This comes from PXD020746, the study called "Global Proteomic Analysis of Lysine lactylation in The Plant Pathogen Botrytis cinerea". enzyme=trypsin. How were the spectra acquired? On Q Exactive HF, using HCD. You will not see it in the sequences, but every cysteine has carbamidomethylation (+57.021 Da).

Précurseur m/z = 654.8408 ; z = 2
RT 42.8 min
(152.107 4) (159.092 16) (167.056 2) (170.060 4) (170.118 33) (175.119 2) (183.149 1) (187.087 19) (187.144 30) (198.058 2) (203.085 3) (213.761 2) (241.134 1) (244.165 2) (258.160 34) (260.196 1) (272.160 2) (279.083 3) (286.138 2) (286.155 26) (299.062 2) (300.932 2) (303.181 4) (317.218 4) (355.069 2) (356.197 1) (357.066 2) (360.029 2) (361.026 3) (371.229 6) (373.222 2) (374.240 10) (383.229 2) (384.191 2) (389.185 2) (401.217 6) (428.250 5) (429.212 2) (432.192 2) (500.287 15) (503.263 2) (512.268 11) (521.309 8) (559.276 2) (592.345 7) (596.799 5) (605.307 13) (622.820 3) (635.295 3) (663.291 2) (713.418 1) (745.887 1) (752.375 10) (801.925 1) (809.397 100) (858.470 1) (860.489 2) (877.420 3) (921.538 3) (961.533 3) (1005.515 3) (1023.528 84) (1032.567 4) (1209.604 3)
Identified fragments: 260.196 y2+ +IK, 317.218 y3+ +G, 374.240 y4+ +G, 521.309 y5+ +F, 592.345 y6+ +A, 752.375 y7+ +C, 809.397 y8+ +G, 1023.528 y9+ +K(+86.04), 512.268 y9++, 1209.604 y10+ +W, 605.307 y10++, 286.155 b2+ +VW, 500.287 b3+ +K(+86.04), 596.799 y10-NH3++, 258.160 a2+, 244.165 internal-K(+86.04)G-CO, 272.160 internal-K(+86.04)G, 373.222 internal-WK(+86.04)-CO, 401.217 internal-WK(+86.04), 432.192 internal-K(+86.04)GC, 159.092 immonium W
Suggested sequence: VWK(+86.04)GCAFGGIK
Confidence: 90%
PTMs: hydroxyisobutyrylation on K3; Molecular formula: C61H93N15O15S; Explained intensity: 67%; Cleavages seen: 9 of 10; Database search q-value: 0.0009